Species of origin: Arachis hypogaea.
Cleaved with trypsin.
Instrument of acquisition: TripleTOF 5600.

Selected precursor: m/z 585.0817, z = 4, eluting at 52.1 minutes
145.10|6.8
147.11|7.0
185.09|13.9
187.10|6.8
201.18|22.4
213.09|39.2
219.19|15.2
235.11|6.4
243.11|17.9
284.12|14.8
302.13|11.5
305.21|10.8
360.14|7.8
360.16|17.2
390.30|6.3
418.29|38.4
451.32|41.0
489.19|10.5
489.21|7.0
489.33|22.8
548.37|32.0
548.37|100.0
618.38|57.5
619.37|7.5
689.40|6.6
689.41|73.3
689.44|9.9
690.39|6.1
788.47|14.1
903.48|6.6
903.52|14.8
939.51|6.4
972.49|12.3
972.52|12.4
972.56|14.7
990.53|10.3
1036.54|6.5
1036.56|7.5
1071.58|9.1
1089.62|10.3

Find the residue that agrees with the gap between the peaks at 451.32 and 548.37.
Observed 97.05, residue mass 97.05, matched to proline (P).

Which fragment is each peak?
- y1, 451.32
- y2, 548.37
- y5, 939.51
- y6, 1036.56
- b1, 418.29
- b2, 489.33
- b3, 618.38
- b4, 689.41
- b5, 788.47
- b6, 903.52
- b7, 990.53
- b8, 1089.62
- b7-H2O, 972.52
- b8-H2O, 1071.58
- a1, 390.30
- int(PD), 213.09
- int(VDS-H2O), 284.12
- int(VDS), 302.13
- intact tag, 305.21

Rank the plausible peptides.
  [iTRAQ8plex]-LAEAVDSVIVPDFQ[Deamidated]PK[iTRAQ8plex] (95%)

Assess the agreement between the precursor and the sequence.
A theoretical m/z of 585.0845 puts the error at -4.8 ppm.

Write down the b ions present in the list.
b1, b2, b3, b4, b5, b6, b7 and b8.

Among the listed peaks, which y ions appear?
y1, y2, y5 and y6.